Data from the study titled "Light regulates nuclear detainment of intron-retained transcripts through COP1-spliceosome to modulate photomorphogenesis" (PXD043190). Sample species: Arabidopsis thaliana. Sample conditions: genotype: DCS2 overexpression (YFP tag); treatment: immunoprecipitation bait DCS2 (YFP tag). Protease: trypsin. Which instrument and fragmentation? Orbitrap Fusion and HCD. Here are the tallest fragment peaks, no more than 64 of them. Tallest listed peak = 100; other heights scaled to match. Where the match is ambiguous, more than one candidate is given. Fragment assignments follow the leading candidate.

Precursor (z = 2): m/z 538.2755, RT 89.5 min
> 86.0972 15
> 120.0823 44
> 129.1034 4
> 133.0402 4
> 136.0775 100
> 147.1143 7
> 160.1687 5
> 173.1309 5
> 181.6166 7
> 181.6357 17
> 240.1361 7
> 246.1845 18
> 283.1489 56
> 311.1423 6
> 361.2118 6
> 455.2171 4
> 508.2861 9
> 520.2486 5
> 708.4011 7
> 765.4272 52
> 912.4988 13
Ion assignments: {"147.1143": "y(1)", "246.1845": "y(2)", "361.2118": "y(3)", "508.2861": "y(4)", "708.4011": "y(6)", "765.4272": "y(7)", "912.4988": "y(8)", "311.1423": "b(2)", "129.1034": "y(1)-18", "283.1489": "a(2)", "86.0972": "immonium L/I", "120.0823": "immonium F", "136.0775": "immonium Y"}
Ranked matches:
#1 YFGSLFDVK: 99%
Theoretical neutral mass: 1074.5386 Da; Precursor error: -2.0 ppm; Matched intensity: 86%; Peptide ends: one end was not made by the enzyme